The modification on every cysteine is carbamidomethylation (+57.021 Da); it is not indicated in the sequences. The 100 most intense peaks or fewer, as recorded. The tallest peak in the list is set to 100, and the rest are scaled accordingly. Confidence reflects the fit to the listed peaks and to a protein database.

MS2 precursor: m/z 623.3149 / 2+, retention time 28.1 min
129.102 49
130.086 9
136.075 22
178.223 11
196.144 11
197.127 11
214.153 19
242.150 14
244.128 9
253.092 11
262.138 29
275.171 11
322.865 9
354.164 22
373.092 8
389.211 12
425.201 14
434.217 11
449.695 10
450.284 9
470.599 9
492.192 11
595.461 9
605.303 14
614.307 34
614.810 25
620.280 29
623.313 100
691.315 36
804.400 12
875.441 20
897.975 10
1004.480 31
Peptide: QIEAIAGEGAMR (confident, 99%)
Modified residues: none | Elemental formula: C51H88N16O18S | Calculated mass: 1244.6183 Da | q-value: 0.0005 | Protein match: Protein translocase subunit SecA 1 (secA1, P71533) | Organism: Mycolicibacterium smegmatis | Precursor neutral mass: 1244.615 Da
Fragment matches: a_2 214.153, b_2 242.150, b_3-17 354.164, b_4-17 425.201, y_4 434.217, prec-18^2 614.307, prec-18^2 iso1 614.810, y_6 620.280, prec^2 623.313, y_7 691.315, y_8 804.400, y_9 875.441, y_10 1004.480

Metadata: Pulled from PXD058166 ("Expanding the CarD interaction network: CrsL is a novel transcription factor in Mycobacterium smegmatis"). Sample source (organism): Mycolicibacterium smegmatis. Experimental condition: material: cells; genotype: CarD-FLAG; treatment: anhydrotetracycline induction; dose: 1 ng/mL anhydrotetracycline; time: stationary phase (24 h); medium: Middlebrook 7H9 with 0.2% glycerol and 0.05% Tween 80; extract: anti-FLAG immunoprecipitation eluate. Proteins were digested with trypsin. Acquisition: HCD on Orbitrap Fusion Lumos.